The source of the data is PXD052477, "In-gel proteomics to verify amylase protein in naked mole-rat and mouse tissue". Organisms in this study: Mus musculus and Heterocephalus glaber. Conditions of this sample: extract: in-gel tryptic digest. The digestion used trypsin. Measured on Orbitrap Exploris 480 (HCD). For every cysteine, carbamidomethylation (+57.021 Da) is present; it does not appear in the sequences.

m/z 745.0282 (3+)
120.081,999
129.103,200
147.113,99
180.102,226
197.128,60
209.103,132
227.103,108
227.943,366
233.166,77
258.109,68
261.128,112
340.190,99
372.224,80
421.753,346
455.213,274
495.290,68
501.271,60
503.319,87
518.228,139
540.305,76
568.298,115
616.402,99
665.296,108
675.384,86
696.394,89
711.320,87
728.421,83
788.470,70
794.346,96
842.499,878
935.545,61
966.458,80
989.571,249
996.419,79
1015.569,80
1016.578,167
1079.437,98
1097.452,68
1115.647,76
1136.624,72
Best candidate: IM[+15.9949]QEFESDTFFPEIDLKK 0.99
Precursor mass error: -1.5 ppm
Matched intensity: 72%
Precursor neutral mass: 2232.063 Da
Stretches of unproven order: I1-M2, Q3-E4, S7-T9, P12-E13, D15-K17
Ion assignments: 120.081: Imm-F; 842.499: y7; 421.753: y7^2; 455.213: PEID internal; 989.571: y8; 129.103: y1-18; 518.228: b4; 568.298: PEIDL internal; 261.128: b2; 227.103: PE internal; 665.296: b5; 147.113: y1; 340.190: PEI internal; 616.402: y5; 1079.437: b9-18; 794.346: b6; 696.394: PEIDLK internal; 503.319: y4; 728.421: y6-17; 1136.624: y9; 258.109: QE internal; 1097.452: b9; 495.290: y8^2; 197.128: b2-64